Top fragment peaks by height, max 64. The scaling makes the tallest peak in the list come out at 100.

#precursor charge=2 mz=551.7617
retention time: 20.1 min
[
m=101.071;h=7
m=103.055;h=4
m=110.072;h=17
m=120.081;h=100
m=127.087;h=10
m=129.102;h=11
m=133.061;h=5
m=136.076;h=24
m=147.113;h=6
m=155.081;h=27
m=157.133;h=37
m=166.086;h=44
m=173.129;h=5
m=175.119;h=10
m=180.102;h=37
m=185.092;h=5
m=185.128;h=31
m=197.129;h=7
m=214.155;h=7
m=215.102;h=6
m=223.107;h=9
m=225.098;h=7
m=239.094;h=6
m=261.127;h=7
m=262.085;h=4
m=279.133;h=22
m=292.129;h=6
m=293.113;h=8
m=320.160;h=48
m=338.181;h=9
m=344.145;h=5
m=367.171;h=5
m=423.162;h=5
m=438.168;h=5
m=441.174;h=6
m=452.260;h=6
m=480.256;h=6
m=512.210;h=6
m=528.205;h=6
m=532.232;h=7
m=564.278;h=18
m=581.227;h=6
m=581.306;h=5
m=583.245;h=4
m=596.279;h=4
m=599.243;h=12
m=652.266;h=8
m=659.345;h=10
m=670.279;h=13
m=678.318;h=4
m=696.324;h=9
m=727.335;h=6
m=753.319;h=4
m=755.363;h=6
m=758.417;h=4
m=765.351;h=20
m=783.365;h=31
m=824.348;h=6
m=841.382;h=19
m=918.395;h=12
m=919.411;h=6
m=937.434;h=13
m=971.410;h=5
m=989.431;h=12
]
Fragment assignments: 166.086 [y1 +F], 223.107 [y2 +G], 320.160 [y3 +P], 918.395 [y9], 989.431 [y10 +A], 185.128 [b2 +IA], 480.256 [b5 +ASH], 581.306 [b6 +T], 696.324 [b7 +D], 783.365 [b8 +S], 937.434 [b10 +PG], 678.318 [b7-H2O], 765.351 [b8-H2O], 157.133 [a2], 452.260 [a5], 755.363 [a8], 127.087 [int. PG-CO], 155.081 [int. PG], 185.092 [int. SP], 225.098 [int. SH], 367.171 [int. AASH], 441.174 [int. SHTD], 110.072 [imm. H], 120.081 [imm. F]
Top candidate: IAASHTDSPGF (prob. 0.99)
Mods: none
Molecular formula: C48H71N13O17
Cleavages seen: 8 of 10
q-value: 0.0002
Measured neutral mass: 1101.509 Da
Residues whose order the peaks leave open: A3-H5

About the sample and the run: Peptides were produced with trypsin as the protease. Which instrument and fragmentation? Q Exactive HF and HCD.